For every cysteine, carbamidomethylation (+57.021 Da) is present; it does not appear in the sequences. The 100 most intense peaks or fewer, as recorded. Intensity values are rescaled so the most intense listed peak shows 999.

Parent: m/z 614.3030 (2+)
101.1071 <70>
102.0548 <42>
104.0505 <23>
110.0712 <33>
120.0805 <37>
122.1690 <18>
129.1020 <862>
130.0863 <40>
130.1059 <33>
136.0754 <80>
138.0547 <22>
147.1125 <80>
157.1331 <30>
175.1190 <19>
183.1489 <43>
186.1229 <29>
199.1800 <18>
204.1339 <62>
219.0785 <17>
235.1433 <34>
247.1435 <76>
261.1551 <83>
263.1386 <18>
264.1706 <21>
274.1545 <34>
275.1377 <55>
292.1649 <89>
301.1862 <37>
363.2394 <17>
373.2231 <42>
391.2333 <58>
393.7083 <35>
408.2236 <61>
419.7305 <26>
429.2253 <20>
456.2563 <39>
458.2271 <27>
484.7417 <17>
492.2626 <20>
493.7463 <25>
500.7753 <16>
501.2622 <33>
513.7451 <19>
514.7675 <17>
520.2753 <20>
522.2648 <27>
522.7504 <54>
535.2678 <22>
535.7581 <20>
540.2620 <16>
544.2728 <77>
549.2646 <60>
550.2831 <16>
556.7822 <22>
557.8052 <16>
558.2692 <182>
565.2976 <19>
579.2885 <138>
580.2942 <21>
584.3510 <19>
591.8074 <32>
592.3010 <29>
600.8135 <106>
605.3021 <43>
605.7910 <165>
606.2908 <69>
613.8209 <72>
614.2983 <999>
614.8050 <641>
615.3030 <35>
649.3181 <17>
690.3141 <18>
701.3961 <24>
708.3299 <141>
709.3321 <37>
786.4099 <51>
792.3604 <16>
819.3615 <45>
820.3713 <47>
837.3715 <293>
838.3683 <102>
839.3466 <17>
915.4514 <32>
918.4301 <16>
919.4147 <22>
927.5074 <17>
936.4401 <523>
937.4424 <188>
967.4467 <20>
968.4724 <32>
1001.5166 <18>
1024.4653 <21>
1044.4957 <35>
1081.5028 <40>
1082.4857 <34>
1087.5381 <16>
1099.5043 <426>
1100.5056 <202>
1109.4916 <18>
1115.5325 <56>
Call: KYVEEGNFGGK - 0.99
Mods: none | Chemical formula: C55H82N14O18 | Theoretical neutral mass: 1226.5932 Da | Error: -1.4 ppm | Share of listed intensity explained: 78% | Precursor neutral mass: 1226.591 Da
Fragment matches:
m/z 147.1125: y1
m/z 204.1339: y2
m/z 261.1551: y3
m/z 408.2236: y4
m/z 522.2648: y5
m/z 579.2885: y6
m/z 708.3299: y7
m/z 837.3715: y8
m/z 936.4401: y9
m/z 1099.5043: y10
m/z 292.1649: b2
m/z 391.2333: b3
m/z 520.2753: b4
m/z 649.3181: b5
m/z 967.4467: b8
m/z 1024.4653: b9
m/z 129.1020: y1-H2O
m/z 130.0863: y1-NH3
m/z 186.1229: y2-H2O
m/z 690.3141: y7-H2O
m/z 819.3615: y8-H2O
m/z 918.4301: y9-H2O
m/z 919.4147: y9-NH3
m/z 1082.4857: y10-NH3
m/z 274.1545: b2-H2O
m/z 275.1377: b2-NH3
m/z 373.2231: b3-H2O
m/z 101.1071: a1
m/z 264.1706: a2
m/z 363.2394: a3
m/z 605.3021: parent-H2O 2+
m/z 605.7910: parent-NH3 2+
m/z 614.2983: parent 2+
m/z 235.1433: internal-YV-CO
m/z 263.1386: internal-YV
m/z 102.0548: imm E
m/z 120.0805: imm F
m/z 136.0754: imm Y
m/z 130.1059: y1-H2O isotope
m/z 580.2942: y6 isotope
m/z 606.2908: parent-NH3 2+ isotope
m/z 614.8050: parent 2+ isotope
m/z 615.3030: parent 2+ 2nd isotope
m/z 709.3321: y7 isotope
m/z 820.3713: y8-H2O isotope
m/z 838.3683: y8 isotope
m/z 937.4424: y9 isotope
m/z 1100.5056: y10 isotope

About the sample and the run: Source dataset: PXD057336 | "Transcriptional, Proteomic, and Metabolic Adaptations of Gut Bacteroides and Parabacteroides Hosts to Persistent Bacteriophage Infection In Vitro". enzyme=trypsin. The measurements used Orbitrap Exploris 480 as the mass spectrometer and HCD for fragmentation.